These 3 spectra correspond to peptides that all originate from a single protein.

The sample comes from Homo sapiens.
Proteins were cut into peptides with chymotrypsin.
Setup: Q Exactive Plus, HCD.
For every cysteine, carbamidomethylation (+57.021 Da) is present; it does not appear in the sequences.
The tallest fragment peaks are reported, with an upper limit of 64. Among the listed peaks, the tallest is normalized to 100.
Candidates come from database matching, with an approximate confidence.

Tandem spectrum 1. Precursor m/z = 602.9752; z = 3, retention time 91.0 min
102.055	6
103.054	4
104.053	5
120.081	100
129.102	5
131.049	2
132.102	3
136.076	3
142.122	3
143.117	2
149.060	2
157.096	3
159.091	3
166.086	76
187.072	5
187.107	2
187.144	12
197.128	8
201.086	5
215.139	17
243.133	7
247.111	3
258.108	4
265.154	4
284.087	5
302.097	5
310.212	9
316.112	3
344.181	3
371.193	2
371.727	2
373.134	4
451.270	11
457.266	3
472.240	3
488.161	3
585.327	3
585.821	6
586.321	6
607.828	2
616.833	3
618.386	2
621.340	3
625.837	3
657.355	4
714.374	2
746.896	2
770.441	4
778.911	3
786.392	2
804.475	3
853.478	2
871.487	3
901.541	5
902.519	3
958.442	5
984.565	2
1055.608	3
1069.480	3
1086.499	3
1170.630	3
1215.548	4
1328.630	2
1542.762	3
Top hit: ITLEQGKTLADAEGDVF
Reliability: 99%
Other contenders: none in contention
Fragment annotation:
- Imm-E, 102.06
- Imm-F, 120.08
- y1, 166.09
- internal-AD, 187.07
- a2, 187.14
- b2-H2O, 197.13
- internal-AE, 201.09
- b2, 215.14
- internal-LE, 243.13
- internal-EQ, 258.11
- y2, 265.15
- internal-EGD-H2O, 284.09
- internal-EGD, 302.10
- b3-H2O, 310.21
- internal-DAE, 316.11
- internal-TLE, 344.18
- internal-LEQ, 371.19
- internal-DAEG, 373.13
- b4, 457.27
- internal-TLEQ, 472.24
- b5, 585.33
- b11 2+, 585.82
- b11 2+ isotope, 586.32
- b12 2+, 621.34
- b14 2+, 714.37
- b7, 770.44
- b8-H2O, 853.48
- b8, 871.49
- b9, 984.57
- b10, 1055.61
- b11, 1170.63
- b15, 1542.76

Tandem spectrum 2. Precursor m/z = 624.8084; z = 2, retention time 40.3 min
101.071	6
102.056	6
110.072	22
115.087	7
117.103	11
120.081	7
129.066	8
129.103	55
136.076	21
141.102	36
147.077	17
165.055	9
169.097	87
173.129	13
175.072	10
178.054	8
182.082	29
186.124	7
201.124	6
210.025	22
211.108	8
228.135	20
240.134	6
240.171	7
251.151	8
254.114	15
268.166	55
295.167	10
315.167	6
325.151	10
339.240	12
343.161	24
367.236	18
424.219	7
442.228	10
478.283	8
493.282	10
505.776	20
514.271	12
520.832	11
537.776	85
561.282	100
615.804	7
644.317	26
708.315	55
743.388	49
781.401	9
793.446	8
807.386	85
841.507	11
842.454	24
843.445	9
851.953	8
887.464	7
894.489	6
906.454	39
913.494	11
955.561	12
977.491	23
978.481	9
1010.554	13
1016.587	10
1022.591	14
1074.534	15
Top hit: SSPAVVM[Oxidation]PTMGR
Reliability: 98%
Other contenders: none in contention
Fragment annotation:
- a2, 147.08
- b2, 175.07
- b3-H2O, 254.11
- internal-PAV, 268.17
- a4, 315.17
- b4-H2O, 325.15
- b4, 343.16
- internal-PAVV, 367.24
- b5-H2O, 424.22
- b5, 442.23
- y10-CH4SO 2+, 505.78
- internal-PAVVM[Oxidation], 514.27
- y10 2+, 537.78
- y5, 561.28
- p-H2O 2+, 615.80
- y6-CH4SO, 644.32
- y6, 708.32
- y7-CH4SO, 743.39
- y7, 807.39
- y8-CH4SO, 842.45
- y8, 906.45
- y9-CH4SO, 913.49
- y9, 977.49

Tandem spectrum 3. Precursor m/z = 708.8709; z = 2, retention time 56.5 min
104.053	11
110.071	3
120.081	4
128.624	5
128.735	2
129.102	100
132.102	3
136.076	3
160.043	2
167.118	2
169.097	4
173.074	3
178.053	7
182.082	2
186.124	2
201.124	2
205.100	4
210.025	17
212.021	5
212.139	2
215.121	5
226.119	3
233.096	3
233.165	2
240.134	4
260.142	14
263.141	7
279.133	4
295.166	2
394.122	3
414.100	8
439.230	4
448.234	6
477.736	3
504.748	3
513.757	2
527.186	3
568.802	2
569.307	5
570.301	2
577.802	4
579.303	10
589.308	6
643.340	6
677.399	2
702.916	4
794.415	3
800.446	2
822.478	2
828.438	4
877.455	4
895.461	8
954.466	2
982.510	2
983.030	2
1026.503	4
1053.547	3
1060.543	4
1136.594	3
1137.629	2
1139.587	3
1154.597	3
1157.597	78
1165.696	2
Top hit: MKPSERVPGATML
Reliability: 99%
Other contenders: none in contention
Fragment annotation:
- Imm-M, 104.05
- y1, 132.10
- internal-PGA, 226.12
- b2, 260.14
- y2, 263.14
- b11-H2O 2+, 568.80
- internal-PSERV, 569.31
- y11-H2O 2+, 570.30
- b11 2+, 577.80
- y11 2+, 579.30
- y6, 589.31
- a7, 800.45
- b7, 828.44
- b9, 982.51
- b10, 1053.55
- y10, 1060.54
- b11-H2O, 1136.59
- y11-H2O, 1139.59
- b11, 1154.60
- y11, 1157.60

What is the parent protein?
Methylmalonate-semialdehyde/malonate-semialdehyde dehydrogenase [acylating], mitochondrial (ALDH6A1, Q02252).

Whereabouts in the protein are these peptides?
ITLEQGKTLADAEGDVF (123-139), MKPSERVPGATML (208-220), SSPAVVMPTMGR (524-535).

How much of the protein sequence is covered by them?
42 of its 535 residues (8%).